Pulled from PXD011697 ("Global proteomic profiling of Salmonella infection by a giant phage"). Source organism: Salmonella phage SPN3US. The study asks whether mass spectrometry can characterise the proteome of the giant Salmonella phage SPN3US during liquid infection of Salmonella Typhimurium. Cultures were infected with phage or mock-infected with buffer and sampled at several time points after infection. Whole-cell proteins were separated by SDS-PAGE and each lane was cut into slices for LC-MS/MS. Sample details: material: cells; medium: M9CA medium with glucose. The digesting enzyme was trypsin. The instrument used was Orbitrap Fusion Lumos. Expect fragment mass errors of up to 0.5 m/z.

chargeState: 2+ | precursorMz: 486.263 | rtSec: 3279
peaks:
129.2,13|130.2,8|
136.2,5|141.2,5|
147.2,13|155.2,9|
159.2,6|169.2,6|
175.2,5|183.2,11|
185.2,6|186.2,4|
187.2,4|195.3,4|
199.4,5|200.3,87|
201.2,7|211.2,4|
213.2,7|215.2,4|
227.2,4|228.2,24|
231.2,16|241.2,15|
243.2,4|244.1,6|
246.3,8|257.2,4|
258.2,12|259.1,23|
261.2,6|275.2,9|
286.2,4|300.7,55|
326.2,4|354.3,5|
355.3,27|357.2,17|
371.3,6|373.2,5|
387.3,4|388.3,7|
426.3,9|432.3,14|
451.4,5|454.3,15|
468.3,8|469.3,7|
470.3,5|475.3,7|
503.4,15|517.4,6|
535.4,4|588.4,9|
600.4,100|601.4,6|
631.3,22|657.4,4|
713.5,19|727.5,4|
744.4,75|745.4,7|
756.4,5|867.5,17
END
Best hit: EELPAWVK
Estimated probability: 0.99
Modifications: none
Formula: C46H70N10O13
Monoisotopic mass: 970.5124 Da
Cleavages seen: 6 of 7
From protein: Uncharacterized protein (SPN3US_0232, G5DEX5)
Protein positions: 226-233
Species: Salmonella phage
Observed mass: 970.511 Da
Residues the ladder does not order: none
Fragment ions:
y1	147.2
y2	246.3
y3	432.3
y4	503.4
y5	600.4
y5^2	300.7
y6	713.5
y6^2	357.2
b2	259.1
b4	469.3
y1-H2O	129.2
y2-H2O	228.2
b2-H2O	241.2
b3-H2O	354.3
a2	231.2
immonium W	159.2
y5 M+1	601.4